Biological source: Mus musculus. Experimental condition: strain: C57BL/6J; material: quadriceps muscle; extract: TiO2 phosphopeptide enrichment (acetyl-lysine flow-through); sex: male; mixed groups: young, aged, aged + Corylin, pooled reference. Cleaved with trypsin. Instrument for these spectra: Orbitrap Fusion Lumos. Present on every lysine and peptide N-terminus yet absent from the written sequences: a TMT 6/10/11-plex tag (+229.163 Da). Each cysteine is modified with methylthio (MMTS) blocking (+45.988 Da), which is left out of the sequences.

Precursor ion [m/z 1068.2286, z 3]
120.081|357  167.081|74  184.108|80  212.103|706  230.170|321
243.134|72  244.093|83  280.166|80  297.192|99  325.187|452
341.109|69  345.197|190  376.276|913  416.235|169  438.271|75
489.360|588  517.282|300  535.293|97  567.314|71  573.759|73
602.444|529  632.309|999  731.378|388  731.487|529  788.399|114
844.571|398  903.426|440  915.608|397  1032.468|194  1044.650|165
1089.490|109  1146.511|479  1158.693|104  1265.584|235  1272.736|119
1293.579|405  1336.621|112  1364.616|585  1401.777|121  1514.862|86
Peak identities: b4 at 632.309, y1 at 376.276, int PN at 212.103, y2 at 489.360, b12 at 1364.616, y3 at 602.444, y4 at 731.487, b10 at 1146.511, int PNI at 325.187, b7 at 903.426, b11 at 1293.579, y5 at 844.571, y6 at 915.608, b5 at 731.378, Imm-F at 120.081, whole tag at 230.170, b3 at 517.282, a11 at 1265.584, b8 at 1032.468, b1 at 345.197, b2 at 416.235, y7 at 1044.650, y10 at 1401.777, y9 at 1272.736, b6 at 788.399, a12 at 1336.621, b9 at 1089.490, y8 at 1158.693, y11 at 1514.862, int EN at 244.093, int PN-CO at 184.108, int PNIL at 438.271, int LE at 243.134, int PNILE at 567.314
Candidate: DATN[+0.9840]VGDEGGFAPNILENNEALELLK
Estimated confidence: almost certain
Other possibilities: none in contention
PTMs: deamidation on N4 | Theoretical neutral mass: 3201.6447 Da | Intensity explained: 96% | Bonds covered: 23 of 25 | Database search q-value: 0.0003 | From protein: Beta-enolase (Eno3, P21550) | Residues: 203-228 | Organism: Mus musculus | Measured neutral mass: 3201.664 Da | Stretches of unproven order: P13-I15